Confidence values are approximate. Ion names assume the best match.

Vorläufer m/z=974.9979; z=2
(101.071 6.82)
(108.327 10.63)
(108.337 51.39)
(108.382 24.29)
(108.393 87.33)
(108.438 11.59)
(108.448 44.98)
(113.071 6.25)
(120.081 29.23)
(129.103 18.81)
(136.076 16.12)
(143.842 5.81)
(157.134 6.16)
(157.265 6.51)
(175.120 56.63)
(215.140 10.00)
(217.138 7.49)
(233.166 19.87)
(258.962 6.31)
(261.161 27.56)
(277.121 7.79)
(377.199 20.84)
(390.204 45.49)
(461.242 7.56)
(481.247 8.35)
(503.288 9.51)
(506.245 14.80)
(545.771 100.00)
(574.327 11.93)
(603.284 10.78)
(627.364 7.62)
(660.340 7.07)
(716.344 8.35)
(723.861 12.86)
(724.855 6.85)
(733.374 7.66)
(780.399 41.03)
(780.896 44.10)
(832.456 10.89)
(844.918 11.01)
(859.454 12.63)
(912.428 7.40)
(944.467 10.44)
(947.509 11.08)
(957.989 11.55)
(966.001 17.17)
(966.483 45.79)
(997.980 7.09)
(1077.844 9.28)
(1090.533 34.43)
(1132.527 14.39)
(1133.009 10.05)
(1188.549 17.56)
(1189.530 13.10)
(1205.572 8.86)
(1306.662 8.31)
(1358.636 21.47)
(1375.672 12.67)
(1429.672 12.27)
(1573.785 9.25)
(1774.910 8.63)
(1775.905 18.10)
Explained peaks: 120.081 [Imm-F] | 175.120 [y(1)] | 233.166 [a(2)] | 261.161 [b(2)] | 277.121 [internal-FE] | 377.199 [y(3)] | 390.204 [b(3)] | 461.242 [internal-FELA] | 481.247 [y(8)++] | 503.288 [b(4)] | 506.245 [y(4)] | 545.771 [y(9)++] | 574.327 [b(5)] | 603.284 [y(10)++] | 716.344 [y(6)-NH3] | 723.861 [y(13)++] | 733.374 [y(6)] | 780.399 [y(14)++] | 780.896 [y(14)++ isotope] | 832.456 [y(7)] | 844.918 [y(15)++] | 859.454 [b(8)] | 944.467 [y(8)-NH3] | 966.001 [p-H2O++] | 966.483 [p-NH3++] | 1090.533 [y(9)] | 1188.549 [y(10)-NH3] | 1205.572 [y(10)] | 1358.636 [y(12)-NH3] | 1375.672 [y(12)] | 1429.672 [y(13)-NH3]
Sequence: LFELAGIDEEVAREAMR (confidence 99%)
Chemical formula: C84H137N23O28S
Explained intensity: 60%
Bond coverage: 12 of 16
Protein: Large ribosomal subunit protein uL16 (rplP, A0A1M6G8I8)
Precursor neutral mass: 1947.981 Da
Order not fixed by the main ion series: L1-F2, G6-I7, A12-R13, A15-M16

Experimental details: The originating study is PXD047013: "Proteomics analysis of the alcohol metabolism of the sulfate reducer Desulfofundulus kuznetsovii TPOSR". This one is from Desulfofundulus sp. TPOSR. Cell pellets sonicated in Tris-HCl, reduced (DTT), denatured (urea), alkylated (acrylamide), protein aggregation capture on magnetic beads, trypsin digestion, C8 cleanup; nanoLC C18 50 min gradient, Orbitrap Exploris 480 MS/MS, label-free quantification. Sample conditions: strain: TPOSR (DSM 110707); genome: GCF_011393055.1; material: cells; treatment: lactate (20 mM) as electron donor; time: mid-exponential phase. The peptides come from proteins digested with trypsin. Fragment spectra were generated by HCD and measured on Orbitrap Exploris 480.